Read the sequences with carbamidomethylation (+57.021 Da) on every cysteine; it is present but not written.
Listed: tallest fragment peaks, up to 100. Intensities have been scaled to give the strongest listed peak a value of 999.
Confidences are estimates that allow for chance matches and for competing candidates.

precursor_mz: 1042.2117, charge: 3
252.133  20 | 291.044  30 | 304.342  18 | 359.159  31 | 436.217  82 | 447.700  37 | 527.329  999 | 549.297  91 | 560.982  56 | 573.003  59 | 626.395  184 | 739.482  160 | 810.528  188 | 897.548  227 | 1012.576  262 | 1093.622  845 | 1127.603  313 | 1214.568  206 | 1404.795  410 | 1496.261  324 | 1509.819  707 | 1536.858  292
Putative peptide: TGEAIAQLAYNADSPLPATLDDSALVPGVVR (90%)
Elemental formula: C137H222N36O47 | Theoretical neutral mass: 3123.6088 Da | Species: Clavibacter nebraskensis | Observed mass: 3123.613 Da
Matched peaks: b4 = 359.159; y5 = 527.329; y6 = 626.395; y7 = 739.482; y8 = 810.528; y9 = 897.548; y10 = 1012.576; y11 = 1127.603; y15 = 1509.819

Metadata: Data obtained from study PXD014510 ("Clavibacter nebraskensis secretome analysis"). The material is from Clavibacter nebraskensis NCPPB 2581. Secretomes of a highly aggressive and a weakly aggressive Clavibacter nebraskensis strain were compared after growth in host (corn) and non-host (tomato) xylem sap. The design crosses two strains with two xylem sap media, with biological replicates, analysed by bottom-up proteomics. Conditions of this sample: material: bacterial secretome; strain: DOAB232 (weakly aggressive); medium: tomato xylem sap (non-host). Digestion of the proteins employed trypsin. Instrument of acquisition: Q Exactive.